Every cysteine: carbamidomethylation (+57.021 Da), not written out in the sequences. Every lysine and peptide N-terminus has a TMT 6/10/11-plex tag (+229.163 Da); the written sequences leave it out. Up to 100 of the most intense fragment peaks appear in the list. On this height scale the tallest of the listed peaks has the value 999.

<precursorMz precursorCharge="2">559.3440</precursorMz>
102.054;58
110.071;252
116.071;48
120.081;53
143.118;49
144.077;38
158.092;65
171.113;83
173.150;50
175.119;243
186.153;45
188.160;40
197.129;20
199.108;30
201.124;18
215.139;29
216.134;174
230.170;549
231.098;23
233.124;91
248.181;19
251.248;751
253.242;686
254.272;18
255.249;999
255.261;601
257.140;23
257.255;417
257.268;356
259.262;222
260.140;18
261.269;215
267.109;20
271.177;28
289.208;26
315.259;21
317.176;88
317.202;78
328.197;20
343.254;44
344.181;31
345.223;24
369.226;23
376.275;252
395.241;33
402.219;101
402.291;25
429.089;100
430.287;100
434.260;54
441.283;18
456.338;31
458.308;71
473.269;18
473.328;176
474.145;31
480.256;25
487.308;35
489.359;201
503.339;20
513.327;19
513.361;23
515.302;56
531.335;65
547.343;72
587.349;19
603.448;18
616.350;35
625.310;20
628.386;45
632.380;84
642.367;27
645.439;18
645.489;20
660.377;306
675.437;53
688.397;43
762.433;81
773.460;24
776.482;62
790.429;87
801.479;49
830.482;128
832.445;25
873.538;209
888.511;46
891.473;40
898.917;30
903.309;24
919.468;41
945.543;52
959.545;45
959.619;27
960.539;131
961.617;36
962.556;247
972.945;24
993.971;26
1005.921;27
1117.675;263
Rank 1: SLTELGIR
Confidence: 90%
Modifications: only the fixed ones
Formula: C46[13C]4H89N12[15N]O15
Monoisotopic mass: 1116.6706 Da
Intensity explained: 22%
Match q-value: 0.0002
Precursor neutral mass: 1116.673 Da
Fragment annotation: imm E at 102.05, y1-NH3 at 158.09, y1 at 175.12, tag ion at 230.17, y2-NH3 at 271.18, a1 at 289.21, b1 at 317.20, y3-NH3 at 328.20, y3 at 345.22, a2 at 402.29, b2 at 430.29, y4-NH3 at 441.28, y4 at 458.31, a3 at 503.34, b3-H2O at 513.33, b3 at 531.34, y5 at 587.35, a4 at 632.38, b4-H2O at 642.37, b4 at 660.38, y6 at 688.40, b5 at 773.46, y7 at 801.48, b6 at 830.48, precursor at 1117.68

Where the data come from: The sample was sourced from Cyprinodon variegatus. Experimental condition: run type: fraction series; material: liver; sex: male; TMT mix: 5 ethinyl estradiol 100 ng/L pools and 5 solvent control (DMSO) pools; time: 7 days exposure. Cleavage enzyme: trypsin. Acquired on LTQ Orbitrap Elite.